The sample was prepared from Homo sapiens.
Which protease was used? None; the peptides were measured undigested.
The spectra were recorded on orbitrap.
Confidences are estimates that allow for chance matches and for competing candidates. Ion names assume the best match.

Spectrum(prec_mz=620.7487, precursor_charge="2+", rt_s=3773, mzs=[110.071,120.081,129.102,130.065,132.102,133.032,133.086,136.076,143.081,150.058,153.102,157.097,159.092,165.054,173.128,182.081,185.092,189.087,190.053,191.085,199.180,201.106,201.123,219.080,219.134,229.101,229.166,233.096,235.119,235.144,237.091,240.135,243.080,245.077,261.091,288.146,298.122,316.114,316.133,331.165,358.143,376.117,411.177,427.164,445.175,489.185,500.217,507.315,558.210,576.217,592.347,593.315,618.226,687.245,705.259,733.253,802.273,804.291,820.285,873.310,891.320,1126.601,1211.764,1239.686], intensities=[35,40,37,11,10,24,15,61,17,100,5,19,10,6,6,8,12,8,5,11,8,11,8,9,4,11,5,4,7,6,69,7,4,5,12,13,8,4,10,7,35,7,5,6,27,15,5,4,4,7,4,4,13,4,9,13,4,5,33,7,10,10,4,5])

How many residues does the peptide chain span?
11 residues long.

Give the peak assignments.
150.058 (y1 +M), 237.091 (y2 +S), 185.092 (b2 +SP), 316.133 (b3 +M), 445.175 (b4 +E), 576.217 (b5 +M), 705.259 (b6 +E), 820.285 (b7 +D), 891.320 (b8 +A), 219.080 (y2-H2O), 298.122 (b3-H2O), 427.164 (b4-H2O), 558.210 (b5-H2O), 687.245 (b6-H2O), 802.273 (b7-H2O), 873.310 (b8-H2O), 157.097 (a2), 316.114 (internal EDA), 358.143 (internal PME), 376.117 (internal MED), 489.185 (internal PMEM), 618.226 (internal PMEME), 733.253 (internal PMEMED)

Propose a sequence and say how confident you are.
SPMEMEDALSM, probability 99%

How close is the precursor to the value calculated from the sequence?
The theoretical value, m/z 620.7483, yields a relative error of +0.6 ppm.

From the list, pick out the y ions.
y1 and y2.

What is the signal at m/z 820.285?
The ion at m/z 820.285 is b7, corresponding to the first 7 residues (SPMEMED), charge 1+.